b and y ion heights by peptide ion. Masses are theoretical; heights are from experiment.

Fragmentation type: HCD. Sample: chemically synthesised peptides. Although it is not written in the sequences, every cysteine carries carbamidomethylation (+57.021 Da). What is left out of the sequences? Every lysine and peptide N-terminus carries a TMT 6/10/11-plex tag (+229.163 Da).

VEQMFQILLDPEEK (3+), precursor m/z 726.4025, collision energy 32
366.210	410	y4²⁺
376.276	210	y1
423.724	30	y5²⁺
505.318	160	y2
586.340	120	b3
634.361	110	y3
717.380	420	b4
731.414	999	y4
846.441	360	y5
864.449	200	b5
959.525	170	y6
992.507	539	b6
1072.609	70	y7
1105.591	220	b7
1218.675	80	b8
1331.760	30	b9
1446.786	80	b10

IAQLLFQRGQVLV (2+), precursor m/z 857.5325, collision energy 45
118.086	10	y1
231.170	170	y2
343.254	819	b1
414.291	579	b2
542.350	999	b3
600.377	30	b8²⁺
628.887	40	b9²⁺
655.434	789	b4
671.420	60	y6
692.917	50	b10²⁺
742.451	10	b11²⁺
768.518	500	b5
799.478	50	y7
915.586	140	b6
946.547	60	y8
1043.645	60	b7
1059.631	60	y9
1172.715	50	y10
1300.774	60	y11
1371.811	100	y12

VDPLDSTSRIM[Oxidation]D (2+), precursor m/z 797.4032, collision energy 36
281.080	20	y2
329.239	190	b1
394.164	20	y3
444.266	999	b2
541.318	20	b3
600.825	130	b9²⁺
654.402	50	b4
657.367	60	b10²⁺
730.884	70	b11²⁺
769.429	300	b5
825.377	130	y7
856.461	30	b6
957.509	20	b7
1044.541	20	b8
1150.541	190	y10
1265.568	50	y11

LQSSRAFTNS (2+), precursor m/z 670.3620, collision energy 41
106.050	128	y1
220.093	170	y2
343.254	999	b1
401.243	553	b5²⁺
436.761	128	b6²⁺
471.313	935	b2
510.295	149	b7²⁺
558.345	744	b3
560.819	191	b8²⁺
617.841	383	b9²⁺
645.377	489	b4
695.347	170	y6
782.379	255	y7
869.411	298	y8
997.470	510	y9